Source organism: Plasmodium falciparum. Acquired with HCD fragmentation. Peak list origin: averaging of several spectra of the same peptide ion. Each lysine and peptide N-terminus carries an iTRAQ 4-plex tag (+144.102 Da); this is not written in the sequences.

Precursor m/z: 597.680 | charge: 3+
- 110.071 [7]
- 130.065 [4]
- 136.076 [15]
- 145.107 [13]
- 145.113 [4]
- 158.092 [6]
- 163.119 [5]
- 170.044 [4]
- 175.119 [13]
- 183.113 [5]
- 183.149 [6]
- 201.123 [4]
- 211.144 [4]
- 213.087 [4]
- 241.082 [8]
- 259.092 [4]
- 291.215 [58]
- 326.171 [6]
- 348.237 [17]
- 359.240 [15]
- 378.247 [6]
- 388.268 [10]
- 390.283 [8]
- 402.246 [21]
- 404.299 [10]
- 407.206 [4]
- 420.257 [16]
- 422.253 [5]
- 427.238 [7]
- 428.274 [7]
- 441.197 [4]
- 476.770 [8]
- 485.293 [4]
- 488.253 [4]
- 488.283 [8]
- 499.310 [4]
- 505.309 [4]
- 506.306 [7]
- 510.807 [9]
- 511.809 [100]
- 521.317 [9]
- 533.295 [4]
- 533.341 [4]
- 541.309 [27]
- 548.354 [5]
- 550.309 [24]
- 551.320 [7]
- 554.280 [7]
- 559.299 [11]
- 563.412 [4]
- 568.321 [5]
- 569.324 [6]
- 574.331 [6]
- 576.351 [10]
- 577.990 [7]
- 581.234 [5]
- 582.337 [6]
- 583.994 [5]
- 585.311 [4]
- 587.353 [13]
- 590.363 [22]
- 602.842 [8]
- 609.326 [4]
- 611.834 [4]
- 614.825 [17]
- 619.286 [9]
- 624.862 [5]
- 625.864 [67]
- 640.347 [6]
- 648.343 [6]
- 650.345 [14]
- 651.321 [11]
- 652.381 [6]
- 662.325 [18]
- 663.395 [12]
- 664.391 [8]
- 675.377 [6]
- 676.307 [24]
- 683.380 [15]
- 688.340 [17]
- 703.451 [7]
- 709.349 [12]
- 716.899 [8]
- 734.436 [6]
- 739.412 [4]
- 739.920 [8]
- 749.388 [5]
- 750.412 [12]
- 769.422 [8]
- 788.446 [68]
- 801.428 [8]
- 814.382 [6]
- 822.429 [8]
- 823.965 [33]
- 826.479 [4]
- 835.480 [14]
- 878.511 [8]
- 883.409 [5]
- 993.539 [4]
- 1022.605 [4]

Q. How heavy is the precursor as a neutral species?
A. It is 1790.018 Da, since (m/z − 1.00728) × 3 gives that value.

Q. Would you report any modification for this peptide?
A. None to report.

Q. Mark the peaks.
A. [(175.119, "y1"), (359.240, "y3"), (488.283, "y4"), (587.353, "y5"), (750.412, "y6"), (1022.605, "y7"), (511.809, "y7^2"), (569.324, "y8^2"), (625.864, "y9^2"), (683.380, "y10^2"), (739.920, "y11^2"), (788.446, "y12^2"), (541.309, "b4"), (769.422, "b6"), (521.317, "b7^2"), (602.842, "b8^2"), (652.381, "b9^2"), (716.899, "b10^2"), (158.092, "y1-17"), (326.171, "internal-PLD"), (554.280, "internal-PLDLD"), (826.479, "internal-PLDLDK"), (136.076, "Y immonium"), (145.107, "intact tag")]

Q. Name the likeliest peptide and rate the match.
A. APLDLDKYVEIAR
Est. probability: 0.99
Other contenders: none close

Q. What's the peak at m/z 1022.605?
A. Assignment for m/z 1022.605: y7, i.e. the last 7 residues (KYVEIAR), charge 1+.

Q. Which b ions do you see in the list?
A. b4, b6, b7, b8, b9 and b10.